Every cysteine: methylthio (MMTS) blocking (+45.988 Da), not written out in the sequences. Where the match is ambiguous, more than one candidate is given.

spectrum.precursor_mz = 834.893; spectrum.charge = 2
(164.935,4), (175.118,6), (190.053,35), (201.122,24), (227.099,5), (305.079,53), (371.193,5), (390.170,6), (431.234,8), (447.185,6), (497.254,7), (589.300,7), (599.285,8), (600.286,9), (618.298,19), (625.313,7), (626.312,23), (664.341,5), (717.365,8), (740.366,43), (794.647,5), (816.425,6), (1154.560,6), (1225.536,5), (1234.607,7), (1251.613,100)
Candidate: [Acetyl]-M[Oxidation]DIPSSNQIQHGQR (99%)
Chemical formula: C67H109N23O25S
Calculated mass: 1667.7686 Da
Intensity explained: 69%
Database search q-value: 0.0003
Organism: Saccharomyces cerevisiae
Order taken from the database: S5-I9, H11-Q13
Interpreted peaks:
175.118,y1
497.254,y4
625.313,y5
1154.560,y10
1251.613,y11
626.312,y11(2+)
740.366,y13(2+)
190.053,b1
305.079,b2
390.170,a3

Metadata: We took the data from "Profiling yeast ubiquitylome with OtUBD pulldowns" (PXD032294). This one is from Saccharomyces cerevisiae. Sample conditions: material: whole cell lysate, affinity pulldown eluate; medium: YPD; time: mid-exponential phase. Proteins were digested with trypsin. Measurements were performed with Q Exactive as the instrument.